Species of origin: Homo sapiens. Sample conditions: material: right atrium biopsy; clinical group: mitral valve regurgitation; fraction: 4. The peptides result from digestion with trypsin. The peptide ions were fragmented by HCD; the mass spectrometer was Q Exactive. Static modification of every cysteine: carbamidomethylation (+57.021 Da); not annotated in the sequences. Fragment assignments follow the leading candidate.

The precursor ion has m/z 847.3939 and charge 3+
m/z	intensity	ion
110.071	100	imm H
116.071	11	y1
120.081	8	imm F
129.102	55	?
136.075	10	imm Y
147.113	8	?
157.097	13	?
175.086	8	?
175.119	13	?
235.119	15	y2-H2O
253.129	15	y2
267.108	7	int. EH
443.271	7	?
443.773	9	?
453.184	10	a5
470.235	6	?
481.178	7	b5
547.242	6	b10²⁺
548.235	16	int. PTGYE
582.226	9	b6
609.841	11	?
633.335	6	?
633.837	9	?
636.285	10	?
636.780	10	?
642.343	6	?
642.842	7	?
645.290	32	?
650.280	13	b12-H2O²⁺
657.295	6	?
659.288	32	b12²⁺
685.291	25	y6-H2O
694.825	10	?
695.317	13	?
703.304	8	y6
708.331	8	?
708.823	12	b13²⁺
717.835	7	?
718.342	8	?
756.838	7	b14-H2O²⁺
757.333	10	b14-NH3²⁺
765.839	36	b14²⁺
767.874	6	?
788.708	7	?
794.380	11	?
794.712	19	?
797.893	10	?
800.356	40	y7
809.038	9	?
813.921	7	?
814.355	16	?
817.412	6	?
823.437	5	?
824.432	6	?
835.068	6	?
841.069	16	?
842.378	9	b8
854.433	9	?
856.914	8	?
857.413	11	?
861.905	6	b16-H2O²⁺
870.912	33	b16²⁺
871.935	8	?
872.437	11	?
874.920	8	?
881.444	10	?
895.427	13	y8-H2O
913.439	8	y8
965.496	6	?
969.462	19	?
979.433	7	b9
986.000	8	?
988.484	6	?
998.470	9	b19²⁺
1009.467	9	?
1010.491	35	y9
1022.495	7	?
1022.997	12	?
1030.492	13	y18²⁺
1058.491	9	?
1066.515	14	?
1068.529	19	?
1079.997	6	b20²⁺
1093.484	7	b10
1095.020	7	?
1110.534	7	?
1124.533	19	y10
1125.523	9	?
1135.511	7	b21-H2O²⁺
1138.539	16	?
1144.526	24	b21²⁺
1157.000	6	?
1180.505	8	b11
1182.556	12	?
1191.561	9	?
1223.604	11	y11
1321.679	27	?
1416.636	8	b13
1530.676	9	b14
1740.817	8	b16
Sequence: GDGNHTLFHNSHVNPLPTGYEHP
Estimated confidence: firm
Modified residues: none | Precursor mass error: -1.2 ppm | Cleavages seen: 16 of 22 | Source protein: Cytochrome c oxidase subunit 6A2, mitochondrial (COX6A2, Q02221) | Protein positions: 75-97 | Species: Homo sapiens | Measured neutral mass: 2539.160 Da